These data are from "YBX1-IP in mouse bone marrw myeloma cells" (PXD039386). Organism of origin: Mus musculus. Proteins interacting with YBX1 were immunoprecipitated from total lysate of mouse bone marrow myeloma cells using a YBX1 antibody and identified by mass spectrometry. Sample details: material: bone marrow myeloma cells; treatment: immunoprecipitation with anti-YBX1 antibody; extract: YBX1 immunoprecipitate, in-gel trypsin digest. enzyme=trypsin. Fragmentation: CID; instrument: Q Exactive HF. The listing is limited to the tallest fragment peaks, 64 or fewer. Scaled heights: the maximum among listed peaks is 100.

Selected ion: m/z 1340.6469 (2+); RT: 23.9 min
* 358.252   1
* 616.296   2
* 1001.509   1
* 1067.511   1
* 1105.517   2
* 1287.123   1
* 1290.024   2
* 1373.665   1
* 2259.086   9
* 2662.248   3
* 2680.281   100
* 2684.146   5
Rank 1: TASISSSPSEGTPAVGSYGC[Propionamide]TPQSLPK
Est. probability: 0.35
Alternatives: none close
Peak identities:
* 358.252   1 (unknown)
* 616.296   2 (b7-H2O)
* 1001.509   1 (y9)
* 1067.511   1 (y21^2)
* 1105.517   2 (b12)
* 1287.123   1 (unknown)
* 1290.024   2 (unknown)
* 1373.665   1 (unknown)
* 2259.086   9 (unknown)
* 2662.248   3 (unknown)
* 2680.281   100 (p)
* 2684.146   5 (unknown)